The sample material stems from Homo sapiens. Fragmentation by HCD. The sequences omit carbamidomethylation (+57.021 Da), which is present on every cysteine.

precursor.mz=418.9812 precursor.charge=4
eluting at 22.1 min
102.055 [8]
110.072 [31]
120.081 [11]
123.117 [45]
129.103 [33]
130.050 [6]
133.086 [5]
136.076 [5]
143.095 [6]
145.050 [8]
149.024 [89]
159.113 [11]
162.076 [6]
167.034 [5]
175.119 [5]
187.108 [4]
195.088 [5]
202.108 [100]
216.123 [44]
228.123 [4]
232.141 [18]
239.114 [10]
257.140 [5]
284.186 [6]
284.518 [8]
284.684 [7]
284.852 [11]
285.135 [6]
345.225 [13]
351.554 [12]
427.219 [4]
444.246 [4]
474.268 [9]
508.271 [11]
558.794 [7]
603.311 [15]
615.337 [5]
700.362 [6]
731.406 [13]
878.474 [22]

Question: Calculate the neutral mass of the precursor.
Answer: The calculation (m/z − 1.00728) × 4 returns 1671.896 Da.

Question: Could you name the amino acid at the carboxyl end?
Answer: Arginine (R).

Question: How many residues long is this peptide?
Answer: It has 14 residues.

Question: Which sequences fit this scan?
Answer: KESVITHFKEEIGR (confidence 0.99)

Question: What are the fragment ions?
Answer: 175.119 -> y1 +R, 232.141 -> y2 +G, 345.225 -> y3 +I, 474.268 -> y4 +E, 603.311 -> y5 +E, 731.406 -> y6 +K, 878.474 -> y7 +F, 508.271 -> y8++ +H, 558.794 -> y9++ +T, 615.337 -> y10++ +I, 444.246 -> b4, 427.219 -> b4-NH3, 102.055 -> imm. E, 110.072 -> imm. H, 120.081 -> imm. F

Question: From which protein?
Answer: Tax1-binding protein 1 (TAX1BP1, Q86VP1), residues 311 to 324.

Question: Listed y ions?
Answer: y1, y2, y3, y4, y5, y6, y7, y8, y9 and y10.

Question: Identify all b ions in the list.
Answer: b4.